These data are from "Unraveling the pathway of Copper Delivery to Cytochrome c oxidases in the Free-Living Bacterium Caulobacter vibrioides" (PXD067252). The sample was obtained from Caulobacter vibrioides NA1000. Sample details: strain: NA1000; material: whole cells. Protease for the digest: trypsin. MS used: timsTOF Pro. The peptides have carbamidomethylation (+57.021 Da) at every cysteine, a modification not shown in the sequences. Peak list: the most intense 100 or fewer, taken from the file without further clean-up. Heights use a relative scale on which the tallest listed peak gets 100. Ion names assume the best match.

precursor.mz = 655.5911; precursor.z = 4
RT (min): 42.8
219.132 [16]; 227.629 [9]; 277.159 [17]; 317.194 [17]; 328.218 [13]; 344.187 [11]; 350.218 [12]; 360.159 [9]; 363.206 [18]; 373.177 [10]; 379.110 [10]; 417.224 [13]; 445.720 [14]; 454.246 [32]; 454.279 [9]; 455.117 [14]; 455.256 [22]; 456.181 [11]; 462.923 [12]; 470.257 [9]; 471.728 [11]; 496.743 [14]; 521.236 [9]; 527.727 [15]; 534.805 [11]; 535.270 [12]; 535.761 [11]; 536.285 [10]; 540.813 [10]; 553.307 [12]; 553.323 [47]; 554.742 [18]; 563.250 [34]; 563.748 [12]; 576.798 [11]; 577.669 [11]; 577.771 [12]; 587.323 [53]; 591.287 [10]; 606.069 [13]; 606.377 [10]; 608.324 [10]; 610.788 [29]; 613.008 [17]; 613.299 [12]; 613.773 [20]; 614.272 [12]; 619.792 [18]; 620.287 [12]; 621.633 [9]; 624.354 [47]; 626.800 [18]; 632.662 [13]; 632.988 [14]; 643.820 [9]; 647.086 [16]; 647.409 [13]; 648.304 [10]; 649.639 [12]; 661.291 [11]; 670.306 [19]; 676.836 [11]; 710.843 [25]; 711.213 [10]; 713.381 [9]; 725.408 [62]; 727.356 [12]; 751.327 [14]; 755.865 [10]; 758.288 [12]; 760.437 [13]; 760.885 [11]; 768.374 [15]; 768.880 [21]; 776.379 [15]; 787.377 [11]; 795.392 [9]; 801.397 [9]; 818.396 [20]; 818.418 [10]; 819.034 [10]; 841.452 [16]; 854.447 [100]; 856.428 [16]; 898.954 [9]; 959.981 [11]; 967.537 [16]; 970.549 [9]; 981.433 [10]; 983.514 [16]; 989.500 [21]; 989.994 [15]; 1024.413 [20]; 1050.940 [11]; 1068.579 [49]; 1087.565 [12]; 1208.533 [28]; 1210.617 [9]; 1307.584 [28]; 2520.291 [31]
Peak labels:
317.194 y3+
454.246 y4+
227.629 y4++
553.323 y5+
277.159 y5++
624.354 y6+
725.408 y7+
363.206 y7++
854.447 y8+
967.537 y9+
1068.579 y10+
613.008 y17+++
2520.291 y24+
776.379 b15++
536.285 y5-NH3+
1307.584 b13-H2O+
710.843 b14-H2O++
818.396 b16-NH3++
989.500 b19-H2O++
989.994 b19-H2O++ isotope
Proposed peptide: VTGSDAHDRVDATIITLETAVHAAR
Reliability: 90%
Modifications: none
Formula: C110H183N35O39
Calculated mass: 2618.3412 Da
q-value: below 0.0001
Source protein: Host cell attachment protein (CCNA_02604, A0A0H3CAZ2)
Neutral mass: 2618.335 Da
Order not fixed by the main ion series: T2-D8, R9-I15, A23-R25